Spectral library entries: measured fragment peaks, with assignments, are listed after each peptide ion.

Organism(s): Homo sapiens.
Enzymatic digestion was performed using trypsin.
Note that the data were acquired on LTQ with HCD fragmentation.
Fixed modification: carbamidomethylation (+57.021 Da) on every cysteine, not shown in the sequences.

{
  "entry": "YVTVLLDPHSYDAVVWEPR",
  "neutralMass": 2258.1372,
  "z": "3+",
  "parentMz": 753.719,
  "peaks": [[110.071,14,"imm. H"],[120.081,7],[133.043,8],[136.076,95,"imm. Y"],[166.062,9],[173.129,32,"int VT-28"],[175.119,7,"y1"],[185.165,6,"int VL-28"],[199.181,4],[201.124,37,"int VT"],[207.125,12,"int PH-28"],[213.161,6,"int VL"],[225.099,5,"int HS"],[229.118,4,"int LD"],[235.119,40,"int PH"],[235.143,100,"a2"],[251.103,8,"int SY"],[255.146,10,"y2-17"],[263.140,35,"b2"],[272.172,41,"y2"],[307.144,12],[314.208,15,"int TVL"],[322.152,7,"int PHS"],[342.204,10,"int LLD"],[346.177,22,"b3-18"],[364.188,17,"b3"],[372.153,4],[401.215,6,"y3"],[417.251,4],[445.120,16],[445.245,7,"b4-18"],[503.295,9],[587.297,14,"y4"],[600.237,8],[639.260,6],[670.822,7,"y11-18^2+"],[671.314,6,"y11-17^2+"],[671.800,9],[679.828,26,"y11^2+"],[684.820,7],[685.323,7],[686.363,16,"y5"],[719.352,10,"y12-18^2+"],[728.355,40,"y12^2+"],[730.421,6],[737.260,5],[739.333,7],[770.343,6],[785.431,7,"y6"],[810.379,5],[817.456,5],[856.469,21,"y7"],[898.960,6,"y15^2+"],[899.455,8,"y15^2+ iso1"],[914.509,12],[971.496,14,"y8"],[1134.560,25,"y9"],[1184.542,5],[1203.588,6,"y10-18"],[1221.592,59,"y10"],[1358.652,11,"y11"],[1455.706,32,"y12"],[1570.731,12,"y13"],[1683.805,5,"y14"]]
}
Certainty: very high, 99%